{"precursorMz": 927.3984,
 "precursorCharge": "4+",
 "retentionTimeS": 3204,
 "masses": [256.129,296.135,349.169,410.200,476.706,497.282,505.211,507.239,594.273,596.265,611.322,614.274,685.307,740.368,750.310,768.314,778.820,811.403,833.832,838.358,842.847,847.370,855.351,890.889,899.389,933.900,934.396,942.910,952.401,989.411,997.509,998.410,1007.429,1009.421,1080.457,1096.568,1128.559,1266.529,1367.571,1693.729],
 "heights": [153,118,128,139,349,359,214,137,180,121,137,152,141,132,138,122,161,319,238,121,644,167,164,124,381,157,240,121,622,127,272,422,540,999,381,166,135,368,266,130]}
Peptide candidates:
- GHTGFSSNSEHGTEAGQISEPGTATGEAGPSC(pam)SSASDK 0.40
Observed mass: 3705.564 Da
Interpreted peaks: y_3 (349.169); y_5 (507.239); y_6 (594.273); y_7 (768.314); y_8 (855.351); y_9 (952.401); y_9^2 (476.706); y_10 (1009.421); y_10^2 (505.211); y_11 (1080.457); y_13 (1266.529); y_14 (1367.571); y_18 (1693.729); y_18^2 (847.370); b_3 (296.135); b_15^2 (750.310); b_16^2 (778.820); b_17^2 (842.847); b_18^2 (899.389); b_19^2 (942.910); b_20^2 (1007.429); y_9-H2O (934.396); y_18-H2O^2 (838.358); b_17-H2O^2 (833.832); b_18-NH3^2 (890.889); b_19-H2O^2 (933.900); b_20-H2O^2 (998.410); internal-PGT (256.129)

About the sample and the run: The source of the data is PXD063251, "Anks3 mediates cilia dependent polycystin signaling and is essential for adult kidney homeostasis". In terms of species, the sample is from Mus musculus. Sample conditions: strain: Pkd1 flox/flox; Pax8rtTA; TetOCre; material: primary kidney cell culture; extract: anti-Anks3 immunoprecipitate, 75 kDa gel band. Proteolysis was carried out with trypsin. Spectra were acquired on Q Exactive Plus.